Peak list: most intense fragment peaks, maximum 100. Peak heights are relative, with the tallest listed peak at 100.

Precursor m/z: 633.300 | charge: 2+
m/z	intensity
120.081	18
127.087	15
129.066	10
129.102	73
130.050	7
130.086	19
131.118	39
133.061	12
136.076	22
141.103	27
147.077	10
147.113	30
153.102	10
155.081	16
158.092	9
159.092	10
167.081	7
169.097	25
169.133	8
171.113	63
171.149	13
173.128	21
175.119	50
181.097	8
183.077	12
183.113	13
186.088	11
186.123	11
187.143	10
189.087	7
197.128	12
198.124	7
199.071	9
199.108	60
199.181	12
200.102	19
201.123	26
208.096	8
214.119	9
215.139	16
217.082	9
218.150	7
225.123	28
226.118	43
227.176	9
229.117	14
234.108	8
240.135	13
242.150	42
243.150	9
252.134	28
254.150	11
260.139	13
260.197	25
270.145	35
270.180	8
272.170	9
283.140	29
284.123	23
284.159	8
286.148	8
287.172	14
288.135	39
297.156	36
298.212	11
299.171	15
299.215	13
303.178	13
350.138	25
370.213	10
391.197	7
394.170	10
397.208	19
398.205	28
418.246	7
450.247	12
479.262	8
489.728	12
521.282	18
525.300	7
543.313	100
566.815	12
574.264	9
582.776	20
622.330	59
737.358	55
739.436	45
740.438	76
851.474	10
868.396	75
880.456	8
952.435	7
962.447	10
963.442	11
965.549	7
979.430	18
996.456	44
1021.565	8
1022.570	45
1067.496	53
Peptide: TPAQMDTAFQR
Estimated confidence: 0.99
PTMs: none
Molecular formula: C53H84N16O18S
Matched intensity: 36%
Protein match: Kynurenine/alpha-aminoadipate aminotransferase, mitochondrial (Aadat, Q9WVM8)
Protein's organism: Mus musculus
Observed mass: 1264.585 Da
Cleavage: one end was not made by the enzyme
Annotation: 120.08: immonium F, 158.09: y1-NH3, 171.11: a2, 175.12: y1, 181.10: b2-H2O, 199.11: b2, 242.15: a3, 252.13: b3-H2O, 270.15: b3, 286.15: y2-NH3, 297.16: int PAQ, 303.18: y2, 398.21: b4, 450.25: y3, 489.73: y8-H2O^2, 521.28: y4, 574.26: y10-NH3^2, 582.78: y10^2, 622.33: y5, 737.36: y6, 868.40: y7, 979.43: y8-NH3, 996.46: y8, 1067.50: y9

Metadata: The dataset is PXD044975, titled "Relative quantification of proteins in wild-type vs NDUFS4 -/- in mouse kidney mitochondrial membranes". Biological source: Mus musculus. The proteins underwent trypsin digestion. Setup: Q Exactive HF, HCD.